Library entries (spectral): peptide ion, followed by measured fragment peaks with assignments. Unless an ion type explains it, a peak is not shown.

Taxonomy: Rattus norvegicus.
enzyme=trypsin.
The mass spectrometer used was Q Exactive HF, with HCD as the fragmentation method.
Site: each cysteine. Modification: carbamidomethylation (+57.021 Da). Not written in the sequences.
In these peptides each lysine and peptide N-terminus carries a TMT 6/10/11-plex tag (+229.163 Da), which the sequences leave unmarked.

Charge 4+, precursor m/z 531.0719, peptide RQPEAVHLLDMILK
> 463.601	100% = b10(3+)
> 524.300	94% = b7(2+)
> 489.361	91% = y2
> 376.276	70% = y1
> 694.898	56% = b10(2+)
> 110.072	27% = imm. H
> 455.770	21% = b6(2+)
> 580.842	20% = b8(2+)
> 602.446	20% = y3
> 230.171	19% = intact tag
> 349.869	17% = b7(3+)
> 848.514	16% = y5
> 229.119	12% = int LD
> 104.053	11% = imm. M
> 733.490	10% = y4
> 910.533	10% = b6
> 760.419	9% = b11(2+)
> 387.563	6% = b8(3+)
> 342.203	6% = int LLD
> 637.382	5% = b9(2+)
> 102.055	4% = imm. E
Estimated probability: 99%

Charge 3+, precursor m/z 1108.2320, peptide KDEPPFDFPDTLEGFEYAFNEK
> 644.355	100% = b7(2+)
> 766.427	37% = y4
> 837.468	37% = y5
> 1000.528	33% = y6
> 1333.669	32% = y9
> 1287.690	30% = b7
> 831.494	30% = b3
> 717.890	28% = b8(2+)
> 619.358	26% = y3
> 376.275	26% = y1
> 1434.776	24% = b8
> 702.456	23% = b2
> 823.927	22% = b10(2+)
> 1462.683	21% = y10
> 995.527	21% = b13(2+)
> 416.254	20% = b3(2+)
> 1129.572	19% = y7
> 874.460	19% = b11(2+)
> 491.770	17% = y6-H2O(2+)
> 230.171	16% = intact tag
> 505.318	16% = y2
> 351.730	15% = b2(2+)
> 982.531	13% = y6-H2O
> 1276.634	12% = y8
> 930.987	11% = b12(2+)
> 456.258	10% = b4-NH3(2+)
> 1888.910	10% = y14
> 1024.033	9% = b14(2+)
> 1575.770	9% = y11
> 865.443	8% = b11-H2O(2+)
> 1097.559	7% = b15(2+)
> 921.993	7% = b12-H2O(2+)
> 464.777	7% = b4(2+)
> 314.135	7% = int PDT
> 2035.964	6% = y15
> 1102.566	6% = p-NH3(3+)
> 1162.089	6% = b16(2+)
> 586.837	5% = b6(2+)
> 213.087	5% = int PD
> 120.081	5% = imm. F
Estimated probability: 99%

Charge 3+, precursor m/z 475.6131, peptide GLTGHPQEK
> 110.072	100% = imm. H
> 365.718	78% = y4(2+)
> 558.346	74% = b4
> 376.276	68% = y1
> 505.319	66% = y2
> 730.431	62% = y4
> 230.170	58% = intact tag
> 667.411	56% = a5
> 695.405	56% = b5
> 633.378	53% = y3
> 226.119	31% = int PQ
> 357.205	29% = y4-NH3(2+)
> 616.352	19% = y3-NH3
> 487.307	19% = y2-H2O
> 501.323	13% = b3
> 198.123	12% = int PQ-CO
> 615.367	11% = y3-H2O
> 101.071	10% = imm. Q
> 308.187	10% = y3-H2O(2+)
> 400.274	8% = b2
> 356.712	7% = y4-H2O(2+)
Estimated probability: 99%